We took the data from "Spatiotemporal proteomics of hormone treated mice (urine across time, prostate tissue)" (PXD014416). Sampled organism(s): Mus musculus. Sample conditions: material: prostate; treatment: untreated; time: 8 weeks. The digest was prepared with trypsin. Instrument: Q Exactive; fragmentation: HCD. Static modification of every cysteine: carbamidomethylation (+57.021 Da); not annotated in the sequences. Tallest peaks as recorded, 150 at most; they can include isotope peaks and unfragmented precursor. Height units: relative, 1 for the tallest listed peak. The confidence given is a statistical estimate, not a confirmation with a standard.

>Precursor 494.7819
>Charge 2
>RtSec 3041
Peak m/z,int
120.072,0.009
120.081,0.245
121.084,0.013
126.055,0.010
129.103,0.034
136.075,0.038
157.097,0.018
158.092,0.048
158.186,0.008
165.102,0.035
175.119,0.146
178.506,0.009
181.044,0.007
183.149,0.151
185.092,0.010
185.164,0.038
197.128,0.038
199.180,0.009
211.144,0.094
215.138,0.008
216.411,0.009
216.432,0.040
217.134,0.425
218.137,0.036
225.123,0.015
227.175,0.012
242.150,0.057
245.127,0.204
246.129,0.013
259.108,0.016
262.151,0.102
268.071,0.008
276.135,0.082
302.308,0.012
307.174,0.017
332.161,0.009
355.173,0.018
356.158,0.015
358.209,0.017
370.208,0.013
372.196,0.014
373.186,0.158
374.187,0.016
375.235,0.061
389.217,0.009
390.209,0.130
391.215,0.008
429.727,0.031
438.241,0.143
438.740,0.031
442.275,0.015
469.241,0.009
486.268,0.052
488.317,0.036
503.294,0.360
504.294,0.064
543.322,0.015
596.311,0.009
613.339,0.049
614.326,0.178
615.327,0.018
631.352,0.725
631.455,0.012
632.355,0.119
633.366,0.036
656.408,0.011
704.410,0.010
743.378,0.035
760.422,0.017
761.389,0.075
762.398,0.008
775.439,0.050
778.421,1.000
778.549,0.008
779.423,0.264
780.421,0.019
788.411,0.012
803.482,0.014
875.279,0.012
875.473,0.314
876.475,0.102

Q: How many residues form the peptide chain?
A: It has 8 residues.

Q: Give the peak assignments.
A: y1 +R = 175.12 | y2 +S = 262.15 | y3 +Q = 390.21 | y4 +L = 503.29 | y5 +Q = 631.35 | y6 +F = 778.42 | y7 +P = 875.47 | y7(2+) = 438.24 | b2 +LP = 211.14 | b3 +F = 358.21 | b4 +Q = 486.27 | y1-NH3 = 158.09 | y2-NH3 = 245.13 | y3-H2O = 372.20 | y3-NH3 = 373.19 | y5-H2O = 613.34 | y5-NH3 = 614.33 | y5-H2O(2+) = 307.17 | y6-NH3 = 761.39 | y7-NH3(2+) = 429.73 | b4-NH3 = 469.24 | a2 = 183.15 | QL internal = 242.15 | FQ internal = 276.14 | QLQ internal = 370.21 | FQL internal = 389.22 | F immonium = 120.08 | F immonium isotope = 121.08 | y2-NH3 isotope = 246.13 | y3-NH3 isotope = 374.19 | y3 isotope = 391.22 | y7(2+) isotope = 438.74 | y4 isotope = 504.29 | y5-NH3 isotope = 615.33 | y5 isotope = 632.36 | y6-NH3 isotope = 762.40 | y6 isotope = 779.42 | y6 2nd isotope = 780.42 | y7 isotope = 876.48

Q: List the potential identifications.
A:
#1 LPFQLQSR (very strong, 99%)

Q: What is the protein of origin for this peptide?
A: Mucin-2 (Fcgbpl1, E9PVG8), residues 1739 to 1746.